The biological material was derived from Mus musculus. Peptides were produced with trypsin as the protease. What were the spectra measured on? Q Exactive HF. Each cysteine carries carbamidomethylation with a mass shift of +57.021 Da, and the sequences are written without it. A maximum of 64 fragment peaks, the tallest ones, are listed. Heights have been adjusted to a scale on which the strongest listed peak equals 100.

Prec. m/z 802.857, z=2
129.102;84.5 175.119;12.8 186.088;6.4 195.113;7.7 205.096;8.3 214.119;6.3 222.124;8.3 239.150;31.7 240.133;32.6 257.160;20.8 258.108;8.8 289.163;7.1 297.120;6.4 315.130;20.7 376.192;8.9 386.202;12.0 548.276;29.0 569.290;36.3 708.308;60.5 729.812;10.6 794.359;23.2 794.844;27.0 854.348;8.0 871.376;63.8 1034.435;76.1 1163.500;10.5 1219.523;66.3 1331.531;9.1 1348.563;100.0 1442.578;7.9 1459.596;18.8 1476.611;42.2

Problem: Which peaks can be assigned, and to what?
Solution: y(11) at 1348.563 | y(8) at 1034.435 | y(10) at 1219.523 | y(7) at 871.376 | y(6) at 708.308 | y(12) at 1476.611 | b(2)-17 at 240.133 | b(2)-18 at 239.150 | y(5) at 548.276 | prec-17(2+) at 794.359 | b(2) at 257.160 | int QEG at 315.130 | y(12)-17 at 1459.596 | y(1) at 175.119 | b(3) at 386.202 | y(12)-18(2+) at 729.812 | y(11)-17 at 1331.531 | y(3) at 376.192 | int QE at 258.108 | y(7)-17 at 854.348 | y(2) at 289.163 | int GQ at 186.088 | int QEG-18 at 297.120

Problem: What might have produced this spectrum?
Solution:
#1 KQEGQYYCTASNR: 0.99